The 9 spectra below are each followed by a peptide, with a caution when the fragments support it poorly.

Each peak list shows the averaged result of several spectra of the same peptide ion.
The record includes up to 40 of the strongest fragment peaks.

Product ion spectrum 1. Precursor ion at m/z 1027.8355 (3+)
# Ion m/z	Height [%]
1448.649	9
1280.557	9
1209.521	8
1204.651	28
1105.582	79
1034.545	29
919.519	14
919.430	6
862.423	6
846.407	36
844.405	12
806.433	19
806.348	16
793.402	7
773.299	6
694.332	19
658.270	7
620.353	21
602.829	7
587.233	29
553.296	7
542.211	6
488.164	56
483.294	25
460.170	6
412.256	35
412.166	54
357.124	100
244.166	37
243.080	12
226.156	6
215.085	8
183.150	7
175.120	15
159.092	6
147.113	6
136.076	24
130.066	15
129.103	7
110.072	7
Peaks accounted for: 1105.582 [y10]; 244.166 [y2]; 846.407 [y15-NH3++]; 412.256 [y4]; 1034.545 [y9]; 1204.651 [y11]; 483.294 [y5]; 136.076 [Imm-Y]; 620.353 [y6]; 806.433 [y7]; 919.519 [y8]; 110.072 [Imm-H]; 602.829 [y11++]; 129.103 [y1-H2O]; 553.296 [y10++]; 147.113 [y1]; 159.092 [Imm-W]; 226.156 [y2-H2O]
Likeliest peptide: EEYPQSAAIDLRC(cam)VNMVADLWHAPAPK, fairly confident
PTMs: carbamidomethylation on C13

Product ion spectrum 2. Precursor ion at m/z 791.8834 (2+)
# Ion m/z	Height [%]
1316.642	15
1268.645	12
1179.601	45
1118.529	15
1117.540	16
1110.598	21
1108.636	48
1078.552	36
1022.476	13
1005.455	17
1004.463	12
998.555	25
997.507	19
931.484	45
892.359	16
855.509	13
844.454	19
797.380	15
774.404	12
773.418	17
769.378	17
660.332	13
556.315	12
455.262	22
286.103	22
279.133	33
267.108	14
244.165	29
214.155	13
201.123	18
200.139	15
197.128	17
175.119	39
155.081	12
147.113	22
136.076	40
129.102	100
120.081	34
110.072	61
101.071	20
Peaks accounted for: 931.484 [y9]; 175.119 [y1]; 120.081 [Imm-F]; 286.103 [b3-H2O]; 844.454 [y8]; 773.418 [y7]; 660.332 [y6]
Likeliest peptide: ESSVTF(deam)SAIDEAVAR, fairly confident
PTMs: deamidation on F6

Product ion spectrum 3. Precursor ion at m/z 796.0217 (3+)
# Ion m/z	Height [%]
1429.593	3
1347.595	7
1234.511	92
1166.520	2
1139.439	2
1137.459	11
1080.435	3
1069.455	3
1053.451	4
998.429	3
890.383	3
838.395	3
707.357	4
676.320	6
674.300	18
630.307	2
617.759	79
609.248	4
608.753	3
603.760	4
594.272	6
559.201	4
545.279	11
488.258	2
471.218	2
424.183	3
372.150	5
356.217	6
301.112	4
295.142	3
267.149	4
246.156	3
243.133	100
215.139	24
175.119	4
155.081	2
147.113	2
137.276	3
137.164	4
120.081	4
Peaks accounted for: 594.272 [y6]; 372.150 [b4]; 301.112 [b3]; 707.357 [y7]; 838.395 [y8]; 998.429 [y9]; 1429.593 [y14]; 1069.455 [y10]; 471.218 [b5]; 147.113 [y1]
Likeliest peptide: NGQ(deam)AVGTNTIGSSEAC(cam)MLGGMAMK, tentative; alternatively N(deam)GQAVGTNTIGSSEAC(cam)MLGGMAMK, tentative
These differ only in where the modification sits.

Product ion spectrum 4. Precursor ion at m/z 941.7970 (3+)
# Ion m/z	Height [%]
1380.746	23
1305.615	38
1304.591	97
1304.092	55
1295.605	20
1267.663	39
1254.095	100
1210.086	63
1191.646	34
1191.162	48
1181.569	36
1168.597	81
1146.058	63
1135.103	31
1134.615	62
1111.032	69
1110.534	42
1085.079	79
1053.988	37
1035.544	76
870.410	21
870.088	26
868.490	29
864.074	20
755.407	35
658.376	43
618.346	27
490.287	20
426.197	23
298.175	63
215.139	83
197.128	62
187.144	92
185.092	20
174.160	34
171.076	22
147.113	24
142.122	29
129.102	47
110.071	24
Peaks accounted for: 187.144 [a2]; 215.139 [b2]; 1168.597 [y10]; 298.175 [b3-H2O]; 197.128 [b2-H2O]; 129.102 [y1-H2O]; 1267.663 [y11]; 755.407 [y6]; 868.490 [y7]; 618.346 [y5]; 147.113 [y1]; 110.071 [Imm-H]; 1380.746 [y12]; 870.410 [y24+++]; 490.287 [y4]
Likeliest peptide: LTTSGAAICEQCHQLVGQDLHQELTK, fairly confident
PTMs: none

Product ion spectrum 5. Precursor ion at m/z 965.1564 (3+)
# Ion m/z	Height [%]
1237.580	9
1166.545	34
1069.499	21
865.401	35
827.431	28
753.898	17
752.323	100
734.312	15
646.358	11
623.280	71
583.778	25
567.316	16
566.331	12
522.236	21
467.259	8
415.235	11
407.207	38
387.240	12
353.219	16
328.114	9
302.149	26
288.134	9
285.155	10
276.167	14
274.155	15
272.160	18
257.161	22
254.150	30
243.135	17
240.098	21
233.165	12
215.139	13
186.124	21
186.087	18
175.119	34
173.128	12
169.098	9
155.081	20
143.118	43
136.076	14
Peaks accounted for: 752.323 [y6]; 623.280 [y5]; 407.207 [y3]; 865.401 [y7]; 175.119 [y1]; 1166.545 [y10]; 254.150 [b3-H2O]; 302.149 [internal PGF]; 583.778 [y10++]; 522.236 [y4]; 1069.499 [y9]; 155.081 [internal PG]; 272.160 [b3]; 243.135 [internal IE]; 734.312 [y6-H2O]; 276.167 [y2]; 215.139 [internal IT]; 173.128 [a2]; 415.235 [internal PGFI]; 1237.580 [y11]; 169.098 [internal AP]
Likeliest peptide: SLAC(cam)EVASRGITVNVVAPGFIETDMTR, fairly confident
PTMs: carbamidomethylation on C4

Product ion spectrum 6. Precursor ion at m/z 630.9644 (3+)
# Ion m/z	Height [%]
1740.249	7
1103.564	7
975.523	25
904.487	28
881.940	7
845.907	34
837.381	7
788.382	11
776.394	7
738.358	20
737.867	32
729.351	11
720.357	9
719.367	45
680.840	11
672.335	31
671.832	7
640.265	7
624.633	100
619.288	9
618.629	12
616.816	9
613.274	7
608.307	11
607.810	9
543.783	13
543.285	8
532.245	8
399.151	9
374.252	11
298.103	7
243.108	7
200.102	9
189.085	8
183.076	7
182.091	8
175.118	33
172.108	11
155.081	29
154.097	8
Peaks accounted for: 719.367 [y6]; 175.118 [y1]; 672.335 [y11-H2O++]; 738.358 [y12++]; 543.783 [y9-H2O++]; 729.351 [y12-H2O++]; 608.307 [y10-H2O++]; 374.252 [y3]; 172.108 [a2]; 200.102 [b2]; 399.151 [b4-NH3]; 720.357 [y6 isotope]; 182.091 [b2-H2O]; 298.103 [b3-NH3]; 183.076 [b2-NH3]; 640.265 [b6-H2O]; 837.381 [y14-H2O++]
Likeliest peptide: QADTNQEQAK(cm)TEDAKR, fairly confident
PTMs: carboxymethylation on K10 | Organism: Escherichia coli

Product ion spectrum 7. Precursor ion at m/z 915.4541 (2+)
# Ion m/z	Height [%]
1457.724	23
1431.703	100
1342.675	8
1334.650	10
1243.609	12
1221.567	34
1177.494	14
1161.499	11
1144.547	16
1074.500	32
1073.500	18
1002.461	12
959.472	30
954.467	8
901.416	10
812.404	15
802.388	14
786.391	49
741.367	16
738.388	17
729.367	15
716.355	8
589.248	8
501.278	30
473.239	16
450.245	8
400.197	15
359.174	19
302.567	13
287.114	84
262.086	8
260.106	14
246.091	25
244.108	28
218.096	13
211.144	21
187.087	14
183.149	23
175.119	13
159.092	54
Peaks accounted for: 1431.703 [y12]; 159.092 [Imm-W]; 1221.567 [y10]; 1074.500 [y9]; 959.472 [y8]; 473.239 [internal PLFD]; 741.367 [y6]; 812.404 [y7]; 175.119 [y1]; 1334.650 [y11]; 450.245 [y4]; 716.355 [y12++]
Likeliest peptide: (ac)-GWLPLFDFAYQGFAR, confident
PTMs: acetylation on the N-terminus | Organism: Escherichia coli

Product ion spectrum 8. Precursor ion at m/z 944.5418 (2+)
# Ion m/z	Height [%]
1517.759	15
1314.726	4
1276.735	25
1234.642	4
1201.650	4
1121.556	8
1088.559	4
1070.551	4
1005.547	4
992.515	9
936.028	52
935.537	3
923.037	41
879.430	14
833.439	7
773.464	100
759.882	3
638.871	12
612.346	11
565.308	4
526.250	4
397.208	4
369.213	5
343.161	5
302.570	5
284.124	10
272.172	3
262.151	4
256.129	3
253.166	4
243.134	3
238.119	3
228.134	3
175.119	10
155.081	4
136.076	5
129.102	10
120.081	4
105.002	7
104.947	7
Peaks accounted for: 773.464 [y15++]; 936.028 [p-NH3++]; 1276.735 [y13]; 638.871 [y13++]; 612.346 [b5]; 175.119 [y1]; 343.161 [b3]; 1005.547 [b9]; 935.537 [p-H2O++]; 228.134 [b2]
Likeliest peptide: (carb)-ALDIRPPAQPLALVSGAR, fairly confident
PTMs: carbamylation on the N-terminus | Organism: Escherichia coli

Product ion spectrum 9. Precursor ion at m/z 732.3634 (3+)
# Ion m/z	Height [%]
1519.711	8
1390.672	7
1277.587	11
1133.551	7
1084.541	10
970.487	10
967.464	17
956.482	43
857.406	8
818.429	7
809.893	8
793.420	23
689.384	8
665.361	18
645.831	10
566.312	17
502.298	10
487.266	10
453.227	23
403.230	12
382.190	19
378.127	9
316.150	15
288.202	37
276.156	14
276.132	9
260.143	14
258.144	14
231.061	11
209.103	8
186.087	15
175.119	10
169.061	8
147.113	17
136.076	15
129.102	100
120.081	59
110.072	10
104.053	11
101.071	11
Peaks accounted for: 129.102 [y1-H2O]; 147.113 [y1]; 276.156 [y2]; 260.143 [b2]; 258.144 [y2-H2O]; 104.053 [Imm-M]; 689.384 [y6]; 818.429 [y7]
Likeliest peptide: MKSDLVELCLAACEGKLDEK, fairly confident
PTMs: none

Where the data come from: Organism of origin: Escherichia coli. The experiment used HCD for fragmentation.